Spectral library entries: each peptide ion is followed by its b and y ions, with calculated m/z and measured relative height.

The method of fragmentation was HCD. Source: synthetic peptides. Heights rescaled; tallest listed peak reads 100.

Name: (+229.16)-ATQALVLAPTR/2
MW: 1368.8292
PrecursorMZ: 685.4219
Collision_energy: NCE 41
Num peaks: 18
175.119 53 y_1
276.167 3 y_2
301.207 34 b_1
373.219 27 y_3
402.255 21 b_2
444.257 20 y_4
530.314 42 b_3
557.341 18 y_5
601.351 90 b_4
656.409 15 y_6
714.435 100 b_5
769.493 15 y_7
813.503 64 b_6
840.530 18 y_8
926.587 19 b_7
968.589 14 y_9
997.624 7 b_8
1069.636 20 y_10

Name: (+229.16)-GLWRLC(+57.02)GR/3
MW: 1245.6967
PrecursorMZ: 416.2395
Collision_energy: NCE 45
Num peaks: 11
175.119 62 y_1
232.140 22 y_2
287.192 100 b_1
331.182 2 y_5^2
371.732 13 b_4^2
392.171 41 y_3
400.276 69 b_2
424.221 6 y_6^2
480.763 2 y_7^2
505.255 46 y_4
586.355 13 b_3

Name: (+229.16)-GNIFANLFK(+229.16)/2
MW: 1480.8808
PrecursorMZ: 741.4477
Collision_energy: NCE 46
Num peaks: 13
287.192 31 b_1
376.276 31 y_1
401.235 100 b_2
514.319 49 b_3
523.344 21 y_2
636.428 7 y_3
661.387 36 b_4
732.424 19 b_5
750.471 5 y_4
821.508 5 y_5
846.467 23 b_6
959.551 3 b_7
968.577 2 y_6

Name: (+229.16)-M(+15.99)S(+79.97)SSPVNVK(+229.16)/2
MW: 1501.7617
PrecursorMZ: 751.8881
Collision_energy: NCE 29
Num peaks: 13
376.276 68 y_1
377.206 22 b_1
475.344 21 y_2
544.204 17 b_2
589.387 33 y_3
688.456 4 y_4
718.268 23 b_4
785.508 100 y_5
872.540 28 y_6
914.389 8 b_6
959.572 56 y_7
1126.571 8 y_8
1127.500 9 b_8

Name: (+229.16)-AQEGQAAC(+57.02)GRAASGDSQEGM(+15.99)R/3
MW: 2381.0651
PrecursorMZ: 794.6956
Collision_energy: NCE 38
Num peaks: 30
175.119 26 y_1
301.207 23 b_1
379.176 11 y_3
429.266 13 b_2
508.218 1 y_4
558.308 22 b_3
615.330 8 b_4
629.812 24 b_10^2
665.330 5 b_11^2
669.297 2 y_13^2
700.849 8 b_12^2
723.309 16 y_6
743.389 26 b_5
744.365 10 b_13^2
814.426 15 b_6
820.349 1 y_16^2
830.389 100 b_15^2
873.905 8 b_16^2
885.463 16 b_7
895.357 2 y_8
912.889 3 y_18^2
937.934 14 b_17^2
982.389 3 y_9
1002.456 21 b_18^2
1030.966 8 b_19^2
1041.440 2 y_20^2
1053.427 2 y_10
1102.515 3 b_9
1104.484 2 b_20^2
1124.464 2 y_11

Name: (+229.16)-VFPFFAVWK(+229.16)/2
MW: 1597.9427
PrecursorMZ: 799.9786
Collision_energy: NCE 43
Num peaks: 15
329.239 100 b_1
376.276 41 y_1
476.307 45 b_2
562.355 46 y_2
573.360 3 b_3
661.423 12 y_3
720.428 10 b_4
732.461 11 y_4
867.497 10 b_5
879.529 6 y_5
938.534 7 b_6
1026.597 1 y_6
1037.602 2 b_7
1123.650 5 y_7
1270.719 1 y_8

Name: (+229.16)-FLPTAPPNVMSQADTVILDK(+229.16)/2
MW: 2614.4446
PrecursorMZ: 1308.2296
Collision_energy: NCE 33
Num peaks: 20
376.276 50 y_1
377.239 52 b_1
490.323 93 b_2
604.387 21 y_3
688.423 30 b_4
717.471 20 y_4
759.460 100 b_5
917.587 24 y_6
929.003 63 y_15^2
964.522 6 y_16^2
1032.614 7 y_7
1063.572 17 y_18^2
1103.651 13 y_8
1166.677 6 b_9
1231.710 6 y_9
1297.718 6 b_10
1318.742 7 y_10
1449.782 7 y_11
1759.946 9 y_14
1856.999 23 y_15

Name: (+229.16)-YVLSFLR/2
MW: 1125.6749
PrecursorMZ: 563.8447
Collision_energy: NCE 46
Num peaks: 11
175.119 100 y_1
288.203 10 y_2
393.234 64 b_1
435.271 4 y_3
492.302 76 b_2
522.303 9 y_4
605.386 57 b_3
635.388 12 y_5
692.418 58 b_4
734.456 11 y_6
839.486 4 b_5

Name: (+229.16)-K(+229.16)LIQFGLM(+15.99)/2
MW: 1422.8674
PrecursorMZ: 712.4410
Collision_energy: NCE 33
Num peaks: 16
166.053 33 y_1
279.137 10 y_2
336.159 6 y_3
471.331 47 b_4^2
483.227 8 y_4
544.865 33 b_5^2
573.376 100 b_6^2
587.428 10 b_1
611.286 1 y_5
629.918 63 b_7^2
700.512 10 b_2
813.596 12 b_3
941.655 13 b_4
1088.723 4 b_5
1145.745 6 b_6
1258.829 3 b_7

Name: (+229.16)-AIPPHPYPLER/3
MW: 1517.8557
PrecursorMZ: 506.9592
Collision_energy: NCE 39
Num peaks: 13
175.119 11 y_1
257.653 2 y_4^2
301.207 10 b_1
373.232 4 b_5^2
414.291 100 b_2
417.246 2 y_3
511.344 4 b_3
514.298 25 y_4
553.293 1 y_9^2
677.362 6 y_5
745.456 2 b_5
774.414 29 y_6
911.473 2 y_7

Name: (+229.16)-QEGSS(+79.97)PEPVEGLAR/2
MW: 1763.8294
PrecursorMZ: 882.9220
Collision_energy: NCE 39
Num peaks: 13
175.119 57 y_1
246.156 7 y_2
358.229 73 b_1
359.240 9 y_3
416.262 84 y_4
487.271 51 b_2
544.293 39 b_3
545.304 17 y_5
631.325 38 b_4
741.425 100 y_7
870.468 4 y_8
967.521 93 y_9
1024.419 9 b_7

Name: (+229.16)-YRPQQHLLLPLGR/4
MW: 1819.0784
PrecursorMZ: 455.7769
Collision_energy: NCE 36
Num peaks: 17
175.119 12 y_1
221.642 10 y_4^2
232.140 7 y_2
345.224 11 y_3
347.193 5 b_6^3
384.887 2 b_7^3
393.234 1 b_1
442.277 53 y_4
451.756 14 b_5^2
520.285 100 b_6^2
549.335 1 b_2
555.361 18 y_5
576.827 35 b_7^2
633.369 10 b_8^2
668.445 6 y_6
902.505 6 b_5
1039.563 3 b_6

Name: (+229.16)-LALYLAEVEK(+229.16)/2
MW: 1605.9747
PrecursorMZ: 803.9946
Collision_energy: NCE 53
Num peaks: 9
343.254 95 b_1
376.276 15 y_1
414.291 100 b_2
505.318 6 y_2
527.375 39 b_3
604.387 3 y_3
690.439 15 b_4
803.523 4 b_5
874.560 2 b_6

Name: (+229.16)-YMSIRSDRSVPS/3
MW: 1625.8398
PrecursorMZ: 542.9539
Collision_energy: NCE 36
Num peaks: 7
203.103 100 y_2
440.749 17 b_5^2
524.274 8 b_2
541.779 33 b_7^2
545.304 17 y_5
611.306 42 b_3
747.363 17 y_7